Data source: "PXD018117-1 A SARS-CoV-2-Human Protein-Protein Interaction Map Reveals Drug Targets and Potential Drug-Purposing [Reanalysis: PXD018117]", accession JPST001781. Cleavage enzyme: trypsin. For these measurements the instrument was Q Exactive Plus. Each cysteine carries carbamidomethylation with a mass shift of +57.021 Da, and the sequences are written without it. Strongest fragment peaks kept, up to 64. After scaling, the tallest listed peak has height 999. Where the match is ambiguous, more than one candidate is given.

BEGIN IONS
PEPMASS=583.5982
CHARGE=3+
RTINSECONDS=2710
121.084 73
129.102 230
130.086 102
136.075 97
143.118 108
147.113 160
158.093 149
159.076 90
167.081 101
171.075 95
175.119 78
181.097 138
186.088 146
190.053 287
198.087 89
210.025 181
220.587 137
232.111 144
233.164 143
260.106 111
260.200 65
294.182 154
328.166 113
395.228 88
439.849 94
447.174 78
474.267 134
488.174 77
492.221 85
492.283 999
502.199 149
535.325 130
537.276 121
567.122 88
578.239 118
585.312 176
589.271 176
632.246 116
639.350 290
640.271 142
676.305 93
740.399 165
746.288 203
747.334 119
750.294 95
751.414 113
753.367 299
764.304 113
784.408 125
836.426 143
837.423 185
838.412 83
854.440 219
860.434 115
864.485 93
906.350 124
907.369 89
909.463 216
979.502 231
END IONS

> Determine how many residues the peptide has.
Its length is 15 residues.

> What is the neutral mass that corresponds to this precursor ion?
1747.773 Da [(m/z − 1.00728) × 3].

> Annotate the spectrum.
147.11 -> y1 +K, 294.18 -> y2 +F, 395.23 -> y3 +T, 492.28 -> y4 +P, 639.35 -> y5 +F, 740.40 -> y6 +T, 854.44 -> y7 +N, 260.11 -> b2 +QM, 578.24 -> b5 +FGN, 764.30 -> b7 +AD, 129.10 -> y1-H2O, 130.09 -> y1-NH3, 474.27 -> y4-H2O, 836.43 -> y7-H2O, 837.42 -> y7-NH3, 447.17 -> b4-NH3, 632.25 -> b6-NH3, 746.29 -> b7-H2O, 232.11 -> a2

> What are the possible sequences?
{"QMFGNADMNTFPTFK": "99%"}

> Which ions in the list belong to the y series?
y1, y2, y3, y4, y5, y6 and y7.

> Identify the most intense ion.
The peak at m/z 492.283 is the ion y4, which here means the last 4 residues (PTFK), charge 1+.

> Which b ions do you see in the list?
b2, b5 and b7.